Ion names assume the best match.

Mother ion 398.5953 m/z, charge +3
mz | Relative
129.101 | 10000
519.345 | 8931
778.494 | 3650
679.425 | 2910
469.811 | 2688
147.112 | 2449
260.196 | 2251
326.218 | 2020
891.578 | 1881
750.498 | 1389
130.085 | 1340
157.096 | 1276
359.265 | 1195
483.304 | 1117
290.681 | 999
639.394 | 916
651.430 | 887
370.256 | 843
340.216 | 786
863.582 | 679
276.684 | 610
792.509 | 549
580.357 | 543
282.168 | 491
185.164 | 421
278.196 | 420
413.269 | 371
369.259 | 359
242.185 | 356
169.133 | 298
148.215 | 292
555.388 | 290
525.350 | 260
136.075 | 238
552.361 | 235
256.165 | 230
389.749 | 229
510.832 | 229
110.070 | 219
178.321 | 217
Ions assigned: 129.101 (a2+); 130.085 (y1-NH3+); 147.112 (y1+); 157.096 (b2+); 242.185 (y2-H2O+); 256.165 (b3+); 260.196 (y2+); 278.196 (y5++); 359.265 (y3+); 369.259 (internal VLR); 413.269 (y7++); 469.811 (y8++); 483.304 (internal VLRN); 510.832 (y9-NH3++); 519.345 (y9++); 525.350 (b5+); 555.388 (y5+); 639.394 (b6+)
Peptide matches:
  GVVLRNPVVLK [0.99]
Chemical formula: C55H100N16O13; Precursor error: -1.3 ppm

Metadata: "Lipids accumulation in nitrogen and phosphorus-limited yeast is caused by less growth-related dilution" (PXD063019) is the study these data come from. The study's record names Yarrowia lipolytica and Rhodotorula toruloides. Experimental condition: strain: IFO0880; material: cells; method: label-free data-dependent acquisition, Orbitrap Fusion Lumos. The digest was prepared with trypsin. Fragmentation type: HCD.